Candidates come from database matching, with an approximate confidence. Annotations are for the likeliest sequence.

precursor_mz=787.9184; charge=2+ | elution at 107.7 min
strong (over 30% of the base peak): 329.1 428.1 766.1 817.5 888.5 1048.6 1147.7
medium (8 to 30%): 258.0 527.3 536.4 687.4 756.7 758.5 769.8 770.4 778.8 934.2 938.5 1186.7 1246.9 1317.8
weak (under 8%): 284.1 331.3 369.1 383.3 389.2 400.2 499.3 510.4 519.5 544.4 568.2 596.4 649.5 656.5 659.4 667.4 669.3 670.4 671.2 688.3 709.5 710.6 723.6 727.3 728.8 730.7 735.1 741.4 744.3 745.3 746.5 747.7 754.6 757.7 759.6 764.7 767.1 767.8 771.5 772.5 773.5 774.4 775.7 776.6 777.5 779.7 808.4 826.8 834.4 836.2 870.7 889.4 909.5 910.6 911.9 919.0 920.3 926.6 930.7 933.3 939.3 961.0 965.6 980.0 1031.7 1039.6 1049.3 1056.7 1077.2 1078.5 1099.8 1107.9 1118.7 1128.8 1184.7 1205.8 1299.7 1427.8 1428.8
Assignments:
- 389.2: y3
- 536.4: y4
- 649.5: y5
- 817.5: y7
- 888.5: y8
- 1048.6: y9
- 1147.7: y10
- 1246.9: y11
- 1317.8: y12
- 258.0: b2
- 329.1: b3
- 428.1: b4
- 527.3: b5
- 687.4: b6
- 758.5: b7
- 926.6: b9
- 1039.6: b10
- 1186.7: b11
- 1299.7: b12
- 1031.7: y9-NH3
- 669.3: b6-H2O
- 400.2: a4
- 499.3: a5
- 778.8: prec-H2O++
- 688.3: b6 isotope
- 759.6: b7 isotope
- 889.4: y8 isotope
Likeliest peptide: [Carbamidomethyl]-AEAVVC[Carbamidomethyl]APALFLEK
Match probability: 85%
Also possible: none
PTMs: carbamidomethylation on the N-terminus and carbamidomethylation on C6
Molecular formula: C71H115N17O21S
Mass error: +3.1 ppm
Intensity explained: 59%
Backbone bonds with an ion: 10 of 13
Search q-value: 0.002
Measured neutral mass: 1573.822 Da
Order taken from the database: A1-E2, P8-A9, E13-K14

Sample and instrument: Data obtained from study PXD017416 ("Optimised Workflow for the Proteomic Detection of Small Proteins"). Taxonomy: Bacillus subtilis subsp. subtilis str. 168. Sample details: strain: 168 trp+; material: cells; extract: Lys-C digest; method: LTQ Orbitrap Elite, CID. The technique used to fragment the peptides was CID. The fragment scans are low resolution (about ±0.5 m/z).